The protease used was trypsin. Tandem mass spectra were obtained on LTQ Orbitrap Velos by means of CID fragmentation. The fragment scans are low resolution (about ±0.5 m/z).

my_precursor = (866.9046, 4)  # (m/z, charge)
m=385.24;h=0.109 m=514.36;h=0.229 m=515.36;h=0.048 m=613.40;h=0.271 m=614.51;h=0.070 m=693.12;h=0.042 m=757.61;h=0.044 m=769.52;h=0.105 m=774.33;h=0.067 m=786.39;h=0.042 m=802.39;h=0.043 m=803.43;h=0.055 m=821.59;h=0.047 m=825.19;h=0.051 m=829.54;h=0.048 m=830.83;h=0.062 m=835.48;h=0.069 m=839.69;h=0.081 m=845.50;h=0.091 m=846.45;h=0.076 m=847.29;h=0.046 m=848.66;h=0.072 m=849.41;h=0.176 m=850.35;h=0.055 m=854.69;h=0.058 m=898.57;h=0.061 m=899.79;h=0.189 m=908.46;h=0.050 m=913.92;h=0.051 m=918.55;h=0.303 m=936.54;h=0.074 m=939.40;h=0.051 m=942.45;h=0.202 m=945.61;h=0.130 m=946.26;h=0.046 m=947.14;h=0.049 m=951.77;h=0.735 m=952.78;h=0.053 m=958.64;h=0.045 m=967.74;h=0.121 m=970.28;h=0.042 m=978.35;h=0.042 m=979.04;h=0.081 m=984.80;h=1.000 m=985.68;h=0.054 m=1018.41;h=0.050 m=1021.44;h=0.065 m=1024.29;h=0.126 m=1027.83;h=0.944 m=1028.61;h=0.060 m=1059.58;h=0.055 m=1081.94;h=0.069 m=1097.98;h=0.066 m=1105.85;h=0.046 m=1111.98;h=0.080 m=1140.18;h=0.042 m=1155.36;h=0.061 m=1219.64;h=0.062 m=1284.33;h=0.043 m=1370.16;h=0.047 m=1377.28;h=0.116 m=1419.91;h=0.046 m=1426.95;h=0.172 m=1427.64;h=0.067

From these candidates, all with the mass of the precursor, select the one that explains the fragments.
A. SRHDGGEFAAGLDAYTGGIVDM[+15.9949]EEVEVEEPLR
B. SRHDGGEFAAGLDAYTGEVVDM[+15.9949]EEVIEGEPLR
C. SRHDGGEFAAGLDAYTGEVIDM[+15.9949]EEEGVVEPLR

Candidate C. Tally of matched b and y ions: 13 for A, 12 for B and 24 for C.

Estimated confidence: 0.99
Identified fragments:
mz,ion
984.80,b28+++
1027.83,b29+++
951.77,b27+++
613.40,y5
514.36,y4
1426.95,b27++
1024.29,b20++
967.74,b19++
1377.28,b26++
385.24,y3
769.52,y7
614.51,y5 13C
898.57,y8
515.36,y4 13C
1284.33,b24++